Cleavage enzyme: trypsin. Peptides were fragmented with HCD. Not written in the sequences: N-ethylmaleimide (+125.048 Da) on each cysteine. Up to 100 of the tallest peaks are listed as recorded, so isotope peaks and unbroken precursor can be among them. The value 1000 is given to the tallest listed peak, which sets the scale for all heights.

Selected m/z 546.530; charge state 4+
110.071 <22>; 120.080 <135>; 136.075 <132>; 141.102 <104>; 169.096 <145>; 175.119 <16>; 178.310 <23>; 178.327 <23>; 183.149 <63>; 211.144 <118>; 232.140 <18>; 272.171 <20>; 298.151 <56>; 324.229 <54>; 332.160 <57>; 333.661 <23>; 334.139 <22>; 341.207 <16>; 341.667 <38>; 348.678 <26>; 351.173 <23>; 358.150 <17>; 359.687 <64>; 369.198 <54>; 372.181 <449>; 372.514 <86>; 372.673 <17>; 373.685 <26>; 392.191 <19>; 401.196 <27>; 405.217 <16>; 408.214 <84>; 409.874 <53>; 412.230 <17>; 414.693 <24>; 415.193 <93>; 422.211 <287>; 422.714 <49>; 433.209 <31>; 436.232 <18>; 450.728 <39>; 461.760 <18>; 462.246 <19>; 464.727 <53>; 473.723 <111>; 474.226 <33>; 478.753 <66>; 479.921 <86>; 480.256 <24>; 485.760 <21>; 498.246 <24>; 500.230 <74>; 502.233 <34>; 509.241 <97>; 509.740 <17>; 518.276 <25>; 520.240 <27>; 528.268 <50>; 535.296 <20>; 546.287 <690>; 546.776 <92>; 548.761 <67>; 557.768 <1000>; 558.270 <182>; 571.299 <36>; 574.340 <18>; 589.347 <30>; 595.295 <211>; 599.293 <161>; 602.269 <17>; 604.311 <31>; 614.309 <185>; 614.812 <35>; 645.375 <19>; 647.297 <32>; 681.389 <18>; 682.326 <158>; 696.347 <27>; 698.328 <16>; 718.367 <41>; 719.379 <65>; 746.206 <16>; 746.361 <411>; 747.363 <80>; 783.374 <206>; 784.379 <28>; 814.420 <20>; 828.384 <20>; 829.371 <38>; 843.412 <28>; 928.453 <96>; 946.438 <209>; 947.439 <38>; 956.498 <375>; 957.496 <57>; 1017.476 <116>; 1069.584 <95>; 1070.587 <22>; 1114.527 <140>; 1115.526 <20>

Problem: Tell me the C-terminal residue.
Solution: R (arginine).

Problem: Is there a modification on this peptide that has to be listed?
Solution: Nope.

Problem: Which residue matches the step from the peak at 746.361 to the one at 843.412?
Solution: The difference is 97.051, which corresponds to proline (P), residue mass 97.053.

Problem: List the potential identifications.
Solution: YGHAAVFPLLPAYTSPEHGR
Conf.: 0.99
Could also be: -

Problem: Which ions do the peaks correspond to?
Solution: 557.768 = y10²⁺ | 372.181 = y10³⁺ | 746.361 = b7 | 956.498 = b9 | 422.211 = b8²⁺ | 595.295 = y5 | 946.438 = y8 | 783.374 = y7 | 614.309 = y11²⁺ | 558.270 = y10²⁺ iso1 | 599.293 = b6 | 682.326 = y6 | 169.096 = PA internal | 1114.527 = y10 | 120.080 = F immonium | 136.075 = Y immonium | 211.144 = PL internal | 1017.476 = y9 | 473.723 = y8²⁺ | 141.102 = PA-CO internal | 509.241 = y9²⁺ | 1069.584 = b10 | 479.921 = y13³⁺ | 372.514 = y10³⁺ iso1 | 747.363 = b7 iso1 | 500.230 = b5 | 548.761 = y10-H2O²⁺ | 478.753 = b9²⁺ | 719.379 = y13²⁺ | 183.149 = PL-CO internal | 332.160 = PAY internal | 957.496 = b9 iso1 | 298.151 = y5²⁺ | 369.198 = y3 | 324.229 = PLL internal | 409.874 = y11³⁺ | 422.714 = b8²⁺ iso1 | 718.367 = a7 | 947.439 = y8 iso1 | 341.667 = y6²⁺ | 571.299 = a6 | 614.812 = y11²⁺ iso1 | 474.226 = y8²⁺ iso1 | 433.209 = PAYT internal | 784.379 = y7 iso1 | 843.412 = b8 | 520.240 = PAYTS internal | 373.685 = b7²⁺ | 480.256 = y13³⁺ iso1 | 498.246 = y4 | 1070.587 = b10 iso1 | 110.071 = H immonium | 535.296 = b10²⁺ | 1115.526 = y10 iso1 | 392.191 = y7²⁺ | 232.140 = y2 | 509.740 = y9²⁺ iso1 | 358.150 = b3 | 175.119 = y1

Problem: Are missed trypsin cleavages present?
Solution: No missed cleavages.